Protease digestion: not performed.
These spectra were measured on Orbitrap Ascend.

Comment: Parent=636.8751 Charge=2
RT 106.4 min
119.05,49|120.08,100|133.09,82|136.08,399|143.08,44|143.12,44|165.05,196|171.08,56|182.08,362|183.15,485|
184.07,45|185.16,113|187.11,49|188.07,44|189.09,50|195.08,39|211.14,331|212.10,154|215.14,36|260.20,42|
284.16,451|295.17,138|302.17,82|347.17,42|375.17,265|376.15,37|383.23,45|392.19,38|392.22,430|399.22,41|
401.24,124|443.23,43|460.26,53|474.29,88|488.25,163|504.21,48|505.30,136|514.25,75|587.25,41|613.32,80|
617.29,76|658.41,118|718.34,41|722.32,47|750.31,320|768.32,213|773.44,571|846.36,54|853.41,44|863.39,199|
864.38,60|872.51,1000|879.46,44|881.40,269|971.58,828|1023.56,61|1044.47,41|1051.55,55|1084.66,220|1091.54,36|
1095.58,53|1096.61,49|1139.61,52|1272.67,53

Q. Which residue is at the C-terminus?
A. Residue: lysine (K).

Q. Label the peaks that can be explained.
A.
| m/z | ion |
|---|---|
| 260.20 | y2 |
| 474.29 | y4 |
| 658.41 | y6 |
| 773.44 | y7 |
| 872.51 | y8 |
| 971.58 | y9 |
| 1084.66 | y10 |
| 189.09 | b2 |
| 302.17 | b3 |
| 401.24 | b4 |
| 171.08 | b2-H2O |
| 284.16 | b3-H2O |
| 383.23 | b4-H2O |
| 399.22 | internal VDAI |

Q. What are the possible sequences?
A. STIVVDAIDVLK
Assignment confidence: very high
Other contenders: n/a